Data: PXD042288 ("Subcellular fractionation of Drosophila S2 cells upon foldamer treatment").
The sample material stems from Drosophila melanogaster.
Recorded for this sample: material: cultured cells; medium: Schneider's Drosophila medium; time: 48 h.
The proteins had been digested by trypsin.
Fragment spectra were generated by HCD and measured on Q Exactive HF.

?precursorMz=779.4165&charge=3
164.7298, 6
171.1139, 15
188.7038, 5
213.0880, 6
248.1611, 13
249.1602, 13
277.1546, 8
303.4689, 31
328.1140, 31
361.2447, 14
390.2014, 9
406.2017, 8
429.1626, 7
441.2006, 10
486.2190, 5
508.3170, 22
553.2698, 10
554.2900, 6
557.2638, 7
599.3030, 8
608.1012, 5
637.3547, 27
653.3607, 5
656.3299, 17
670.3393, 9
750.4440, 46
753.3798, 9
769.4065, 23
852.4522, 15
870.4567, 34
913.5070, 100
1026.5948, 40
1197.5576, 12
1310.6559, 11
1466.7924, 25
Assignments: y2 = 248.1611, y3 = 361.2447, y4 = 508.3170, y5 = 637.3547, y6 = 750.4440, y7 = 913.5070, y8 = 1026.5948, y12 = 1466.7924, b2 = 171.1139, b7 = 656.3299, b8 = 769.4065, b9 = 870.4567, b12 = 1197.5576, b13 = 1310.6559, b9-H2O = 852.4522, int. PD = 213.0880, int. LY-CO = 249.1602, int. LY = 277.1546, int. PDD = 328.1140, int. LEF = 390.2014, int. YLE = 406.2017, int. TPDD = 429.1626, int. PDDL = 441.2006, int. YLEF = 553.2698
Top candidate: AVVGEEALTPDDLLYLEFLTK [very high]
Cleavages seen: 12 of 20 | Source protein: V-type proton ATPase subunit B (Vha55, P31409) | Protein's organism: Drosophila melanogaster